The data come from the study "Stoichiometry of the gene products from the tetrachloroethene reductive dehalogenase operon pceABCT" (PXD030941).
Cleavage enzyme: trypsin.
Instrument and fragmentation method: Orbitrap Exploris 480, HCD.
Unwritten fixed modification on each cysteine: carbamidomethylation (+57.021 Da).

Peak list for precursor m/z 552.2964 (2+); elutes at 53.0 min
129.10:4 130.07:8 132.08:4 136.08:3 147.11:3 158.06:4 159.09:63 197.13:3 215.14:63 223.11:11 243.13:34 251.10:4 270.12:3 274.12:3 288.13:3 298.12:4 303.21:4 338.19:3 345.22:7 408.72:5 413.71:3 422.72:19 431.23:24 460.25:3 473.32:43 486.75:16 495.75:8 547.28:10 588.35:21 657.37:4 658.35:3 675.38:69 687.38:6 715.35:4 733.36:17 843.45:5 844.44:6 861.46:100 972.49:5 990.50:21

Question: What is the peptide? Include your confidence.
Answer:
1) LEWSDGIRK (0.99)

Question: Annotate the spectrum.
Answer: 129.10 y1-H2O, 147.11 y1, 159.09 immonium W, 215.14 a2, 243.13 b2, 274.12 internal WS, 303.21 y2, 338.19 y6^2+, 422.72 y7-NH3^2+, 431.23 y7^2+, 473.32 y4, 486.75 y8-H2O^2+, 495.75 y8^2+, 588.35 y5, 657.37 y6-H2O, 658.35 y6-NH3, 675.38 y6, 843.45 y7-H2O, 861.46 y7, 972.49 y8-H2O, 990.50 y8

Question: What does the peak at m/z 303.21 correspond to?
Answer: m/z 303.21 is y2: the last 2 residues (RK), charge 1+.